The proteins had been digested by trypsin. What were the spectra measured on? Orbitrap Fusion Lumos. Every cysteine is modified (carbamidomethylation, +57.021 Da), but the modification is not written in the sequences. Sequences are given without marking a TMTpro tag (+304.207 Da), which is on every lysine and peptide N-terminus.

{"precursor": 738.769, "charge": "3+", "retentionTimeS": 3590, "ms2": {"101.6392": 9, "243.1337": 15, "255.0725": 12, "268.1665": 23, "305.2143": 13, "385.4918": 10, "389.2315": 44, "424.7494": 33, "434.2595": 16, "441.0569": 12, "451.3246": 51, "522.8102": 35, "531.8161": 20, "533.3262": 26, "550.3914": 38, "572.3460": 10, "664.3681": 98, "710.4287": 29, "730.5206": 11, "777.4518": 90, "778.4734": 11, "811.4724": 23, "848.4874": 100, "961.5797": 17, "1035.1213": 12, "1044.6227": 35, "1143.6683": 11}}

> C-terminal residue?
K, lysine.

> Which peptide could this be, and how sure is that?
EVMLALTVLETCVK
Certainty: 0.99
Lower-ranked matches: none close

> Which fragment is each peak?
451.3246 = y1, 550.3914 = y2, 710.4287 = y3, 811.4724 = y4, 434.2595 = b1, 533.3262 = b2, 664.3681 = b3, 777.4518 = b4, 848.4874 = b5, 961.5797 = b6, 1044.6227 = b7-H2O, 1143.6683 = b8-H2O, 243.1337 = internal-LE, 305.2143 = tag ion

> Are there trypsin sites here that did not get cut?
No missed sites.

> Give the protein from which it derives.
Target of Myb1 membrane trafficking protein (Tom1, O88746), residues 66 to 79; number of other genes with the same peptide: 1.

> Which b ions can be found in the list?
b1, b2, b3, b4, b5 and b6.

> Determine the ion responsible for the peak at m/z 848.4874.
m/z 848.4874: b5, the first 5 residues (EVMLA), charge 1+.